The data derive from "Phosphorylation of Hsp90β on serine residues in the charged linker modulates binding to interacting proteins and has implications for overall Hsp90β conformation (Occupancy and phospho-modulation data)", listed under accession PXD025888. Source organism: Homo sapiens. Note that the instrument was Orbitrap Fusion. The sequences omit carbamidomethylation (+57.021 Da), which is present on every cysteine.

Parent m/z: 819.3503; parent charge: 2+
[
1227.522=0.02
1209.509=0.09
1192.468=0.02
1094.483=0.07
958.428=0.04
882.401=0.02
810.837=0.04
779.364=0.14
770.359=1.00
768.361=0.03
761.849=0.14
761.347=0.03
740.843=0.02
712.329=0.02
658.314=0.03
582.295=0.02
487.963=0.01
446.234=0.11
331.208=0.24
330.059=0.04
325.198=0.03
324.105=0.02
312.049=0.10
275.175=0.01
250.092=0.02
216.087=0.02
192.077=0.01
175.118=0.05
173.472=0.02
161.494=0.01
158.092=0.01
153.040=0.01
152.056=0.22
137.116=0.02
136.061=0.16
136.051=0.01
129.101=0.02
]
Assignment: RS[+79.9663]VQEGENPDDGVR - secure, 99%
Mods: phosphorylation on S2
Elemental formula: C61H101N22O29P
Monoisotopic mass: 1636.6842 Da
Intensity explained: 63%
Cleavages seen: 6 of 13
Source protein: RNA-binding protein 34 (RBM34, P42696)
Taxon: Homo sapiens
Precursor neutral mass: 1636.686 Da
Annotated peaks: y1-NH3 158.092, y1 175.118, b2 324.105, b3-H3PO4 325.198, y3 331.208, y4 446.234, b5-H3PO4 582.295, y6 658.314, b7-H3PO4 768.361, p-H3PO4 2+ 770.359, p-NH3 2+ 810.837, b8-H3PO4 882.401, y9 958.428, b10-H3PO4 1094.483, b10 1192.468, b11-H3PO4 1209.509